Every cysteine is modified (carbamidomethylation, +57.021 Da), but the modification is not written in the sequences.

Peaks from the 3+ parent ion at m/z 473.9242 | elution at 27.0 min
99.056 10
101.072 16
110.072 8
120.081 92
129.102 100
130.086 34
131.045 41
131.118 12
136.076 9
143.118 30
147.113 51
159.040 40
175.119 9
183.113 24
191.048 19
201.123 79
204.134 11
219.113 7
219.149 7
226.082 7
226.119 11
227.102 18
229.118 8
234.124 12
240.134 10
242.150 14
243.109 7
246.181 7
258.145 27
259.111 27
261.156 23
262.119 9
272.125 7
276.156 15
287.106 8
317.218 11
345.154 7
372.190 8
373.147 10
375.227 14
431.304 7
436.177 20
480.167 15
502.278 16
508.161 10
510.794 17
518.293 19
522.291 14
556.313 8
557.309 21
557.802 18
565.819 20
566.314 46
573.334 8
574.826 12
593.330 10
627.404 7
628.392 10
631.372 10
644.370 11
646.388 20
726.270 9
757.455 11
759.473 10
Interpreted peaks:
* 147.113 = y1
* 261.156 = y2
* 518.293 = y4
* 646.388 = y5
* 759.473 = y6
* 510.794 = y8(2+)
* 574.826 = y9(2+)
* 631.372 = y10(2+)
* 159.040 = b1
* 272.125 = b2
* 129.102 = y1-H2O
* 130.086 = y1-NH3
* 502.278 = y8-NH3(2+)
* 565.819 = y9-H2O(2+)
* 566.314 = y9-NH3(2+)
* 131.045 = a1
* 372.190 = a3
* 101.072 = immonium Q
* 120.081 = immonium F
Proposed peptide: (carb)-DLQNFLKKENK, secure
Explained intensity: 48%
Residues whose order the peaks leave open: N4-F5, K8-E9

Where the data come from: The sample analysed here came from Homo sapiens. The sample: material: lung tissue; clinical group: lung squamous cell carcinoma tumor; method: label-free LC-MS/MS, Q Exactive, basic reversed-phase fractionation; fraction: bRPLC fraction 08. Proteolysis was carried out with trypsin. Fragmentation used: HCD.